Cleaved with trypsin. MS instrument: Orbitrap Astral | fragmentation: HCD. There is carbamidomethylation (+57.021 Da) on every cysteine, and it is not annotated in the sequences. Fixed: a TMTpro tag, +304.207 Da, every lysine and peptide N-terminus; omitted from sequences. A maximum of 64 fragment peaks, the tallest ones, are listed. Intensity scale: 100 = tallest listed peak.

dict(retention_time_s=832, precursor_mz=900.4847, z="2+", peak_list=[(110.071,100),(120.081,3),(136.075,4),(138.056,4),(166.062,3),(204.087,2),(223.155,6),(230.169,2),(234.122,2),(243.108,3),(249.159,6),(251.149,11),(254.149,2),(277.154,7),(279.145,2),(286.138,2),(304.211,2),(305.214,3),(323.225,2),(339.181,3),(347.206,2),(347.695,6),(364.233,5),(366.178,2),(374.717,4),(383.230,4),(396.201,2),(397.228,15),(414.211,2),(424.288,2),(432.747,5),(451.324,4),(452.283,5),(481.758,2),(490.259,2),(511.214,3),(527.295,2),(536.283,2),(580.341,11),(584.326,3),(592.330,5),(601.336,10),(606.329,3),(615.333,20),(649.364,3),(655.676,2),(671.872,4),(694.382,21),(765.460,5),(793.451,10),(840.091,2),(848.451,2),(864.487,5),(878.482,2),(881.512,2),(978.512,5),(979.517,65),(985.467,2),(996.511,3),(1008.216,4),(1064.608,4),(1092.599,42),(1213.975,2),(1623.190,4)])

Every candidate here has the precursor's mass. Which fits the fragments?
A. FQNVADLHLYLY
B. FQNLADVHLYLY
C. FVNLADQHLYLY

A
How many b and y ions does each candidate match? 9 for A, 6 for B and 4 for C.

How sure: firm
Labelled peaks:
immonium H: 110.071
b6: 979.517
b7: 1092.599
b3: 694.382
b8++: 615.333
int(LH): 251.149
b2: 580.341
b4: 793.451
y2-H2O: 277.154
int(LH-CO): 223.155
a4: 765.460
int(LHL): 364.233
b1: 452.283
b5: 864.487
b9++: 671.872
immonium Y: 136.075
a7: 1064.608
immonium F: 120.081
whole tag: 305.214
b8-H2O++: 606.329
int(QN): 243.108
int(DLH): 366.178
a1: 424.288
int(VAD): 286.138
int(HLY): 414.211
int(LHLY): 527.295